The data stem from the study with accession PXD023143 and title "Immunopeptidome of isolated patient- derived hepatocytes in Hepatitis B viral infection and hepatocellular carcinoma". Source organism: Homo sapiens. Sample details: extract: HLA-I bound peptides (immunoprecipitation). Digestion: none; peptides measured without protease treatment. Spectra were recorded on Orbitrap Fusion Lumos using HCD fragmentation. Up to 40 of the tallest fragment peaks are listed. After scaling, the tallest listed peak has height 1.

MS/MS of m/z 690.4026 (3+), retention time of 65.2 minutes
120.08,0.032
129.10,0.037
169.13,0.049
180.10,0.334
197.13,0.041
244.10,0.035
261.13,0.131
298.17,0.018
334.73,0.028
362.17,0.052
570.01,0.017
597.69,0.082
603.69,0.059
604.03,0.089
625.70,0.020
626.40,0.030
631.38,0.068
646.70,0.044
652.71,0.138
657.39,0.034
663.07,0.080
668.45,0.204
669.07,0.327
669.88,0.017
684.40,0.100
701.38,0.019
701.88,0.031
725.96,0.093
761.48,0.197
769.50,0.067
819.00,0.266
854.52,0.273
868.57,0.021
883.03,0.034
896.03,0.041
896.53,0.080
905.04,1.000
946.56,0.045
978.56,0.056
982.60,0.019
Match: LM[+15.9949]TADAAKRLNVTPLARIV (0.99)
Elemental formula: C90H161N27O26S
Mass error: +1.6 ppm
Bond coverage: 11 of 18
From protein: Acetyl-CoA acetyltransferase, mitochondrial (ACAT1, P24752)
Precursor neutral mass: 2068.186 Da
Residues whose order the peaks leave open: A7-K8, R9-L10, P14-V19
Marked peaks:
| m/z | ion |
|---|---|
| 668.45 | y6 |
| 334.73 | y6++ |
| 769.50 | y7 |
| 868.57 | y8 |
| 982.60 | y9 |
| 626.40 | y11++ |
| 725.96 | y13++ |
| 761.48 | y14++ |
| 819.00 | y15++ |
| 854.52 | y16++ |
| 570.01 | y16+++ |
| 905.04 | y17++ |
| 603.69 | y17+++ |
| 978.56 | y18++ |
| 652.71 | y18+++ |
| 261.13 | b2 |
| 362.17 | b3 |
| 701.38 | b13++ |
| 896.03 | y17-H2O++ |
| 896.53 | y17-NH3++ |
| 946.56 | y18-CH4SO++ |
| 197.13 | b2-CH4SO |
| 298.17 | b3-CH4SO |
| 669.07 | parent-CH4SO+++ |
| 684.40 | parent-H2O+++ |
| 604.03 | y17+++ isotope |
| 701.88 | b13++ isotope |